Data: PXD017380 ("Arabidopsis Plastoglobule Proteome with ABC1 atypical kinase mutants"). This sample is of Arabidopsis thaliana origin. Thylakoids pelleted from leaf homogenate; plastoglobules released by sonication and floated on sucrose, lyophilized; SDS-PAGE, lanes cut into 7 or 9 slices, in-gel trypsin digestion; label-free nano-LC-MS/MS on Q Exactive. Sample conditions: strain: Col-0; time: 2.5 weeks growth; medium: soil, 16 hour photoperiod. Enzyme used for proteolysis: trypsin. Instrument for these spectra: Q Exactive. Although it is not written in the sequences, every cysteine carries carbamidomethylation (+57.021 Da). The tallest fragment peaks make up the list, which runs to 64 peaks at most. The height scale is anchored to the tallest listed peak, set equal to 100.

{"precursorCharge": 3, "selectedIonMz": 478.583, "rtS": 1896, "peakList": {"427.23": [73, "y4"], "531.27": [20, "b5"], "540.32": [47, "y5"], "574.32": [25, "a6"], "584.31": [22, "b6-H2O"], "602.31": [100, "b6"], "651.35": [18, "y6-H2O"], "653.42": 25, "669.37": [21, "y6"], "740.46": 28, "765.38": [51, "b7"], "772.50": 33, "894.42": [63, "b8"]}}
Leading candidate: KLSDSAYEIALSH, 0.90
Modified residues: none
Molecular formula: C63H100N16O22
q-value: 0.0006
Residues whose order the peaks leave open: K1-S5, A10-H13